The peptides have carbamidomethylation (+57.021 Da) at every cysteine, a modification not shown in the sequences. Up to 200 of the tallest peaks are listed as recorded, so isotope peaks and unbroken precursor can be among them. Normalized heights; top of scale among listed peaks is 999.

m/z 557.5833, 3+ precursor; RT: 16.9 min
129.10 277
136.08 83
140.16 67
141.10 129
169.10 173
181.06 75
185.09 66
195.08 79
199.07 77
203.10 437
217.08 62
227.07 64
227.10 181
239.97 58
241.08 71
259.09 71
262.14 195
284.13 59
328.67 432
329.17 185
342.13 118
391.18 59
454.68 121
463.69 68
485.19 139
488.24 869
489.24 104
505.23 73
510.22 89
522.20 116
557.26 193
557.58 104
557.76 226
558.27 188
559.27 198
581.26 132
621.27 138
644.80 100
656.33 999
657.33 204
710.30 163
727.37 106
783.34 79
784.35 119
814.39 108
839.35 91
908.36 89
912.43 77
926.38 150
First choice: EDKPEEESAPAPEDK
Posterior probability: 99%
Other contenders: none
Formula: C69H107N17O31
Calculated mass: 1669.7319 Da
Precursor error: -2.3 ppm
Neutral mass: 1669.728 Da
Order not fixed by the main ion series: E1-E7, S8-A9, D14-K15
Peak annotations: y6 656.33 | y4 488.24 | y6^2 328.67 | y1-H2O 129.10 | y6+i 657.33 | y5 559.27 | y2 262.14 | y6^2+i 329.17 | b4-NH3^2 227.10 | internal AP 169.10 | b6-H2O 710.30 | b8-H2O 926.38 | internal PEEE 485.19 | b5-H2O 581.26 | internal AP-CO 141.10 | internal PED 342.13 | y8 814.39 | y4+i 489.24 | b7-H2O 839.35 | internal PAPED 510.22 | internal EE-H2O 241.08 | internal EE 259.09 | b8-H2O^2 463.69 | a2 217.08 | y3 391.18

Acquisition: The study covers Lathyrus oleraceus and Aspergillus oryzae RIB40. The sample: material: aqueous extract of colonized pea; time: 7 days; medium: whole yellow pea (solid-state fermentation). Protease used: trypsin. MS used: Orbitrap Exploris 480.